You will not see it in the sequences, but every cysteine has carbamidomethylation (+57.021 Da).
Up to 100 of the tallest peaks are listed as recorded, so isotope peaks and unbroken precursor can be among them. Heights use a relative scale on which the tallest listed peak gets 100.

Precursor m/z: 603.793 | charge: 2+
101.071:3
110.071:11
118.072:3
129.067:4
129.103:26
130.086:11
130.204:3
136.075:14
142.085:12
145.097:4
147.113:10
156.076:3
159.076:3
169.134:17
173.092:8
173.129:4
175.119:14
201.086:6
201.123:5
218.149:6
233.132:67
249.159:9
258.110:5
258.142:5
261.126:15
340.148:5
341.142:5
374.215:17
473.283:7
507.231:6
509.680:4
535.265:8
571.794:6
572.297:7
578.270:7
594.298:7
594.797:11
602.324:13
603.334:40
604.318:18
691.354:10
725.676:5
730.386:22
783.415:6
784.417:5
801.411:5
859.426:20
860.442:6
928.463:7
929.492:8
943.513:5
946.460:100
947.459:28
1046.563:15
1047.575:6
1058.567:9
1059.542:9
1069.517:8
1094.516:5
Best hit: M[+15.9949]ISEQEVAQR (99%)
Modifications: oxidation on M1
Chemical formula: C48H83N15O19S
Theoretical neutral mass: 1205.5710 Da
Bond coverage: 7 of 9
Protein match: Hypoxanthine phosphoribosyltransferase (VC_0585, Q9KUD7)
Taxon: Vibrio cholerae
Observed mass: 1205.571 Da
Cleavage: one end was not made by the enzyme
Stretches of unproven order: Q5-E6, A8-Q9
Peak identities: 175.119 (y1), 374.215 (y3), 473.283 (y4), 730.386 (y6), 859.426 (y7), 946.460 (y8), 1059.542 (y9), 261.126 (b2), 233.132 (a2), 571.794 (precursor-64^2+), 173.129 (internal IS-28), 201.123 (internal IS), 258.110 (internal EQ), 101.071 (immonium Q), 572.297 (precursor-64^2+ M+1), 947.459 (y8 M+1)

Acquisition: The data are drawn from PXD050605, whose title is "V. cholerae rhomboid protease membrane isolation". The sample is from Vibrio cholerae O1 biovar El Tor str. N16961. The sample: strain: N16961; material: membrane fraction; fraction: gel band 10. The protease here was trypsin. Instrument of acquisition: Orbitrap Fusion Lumos.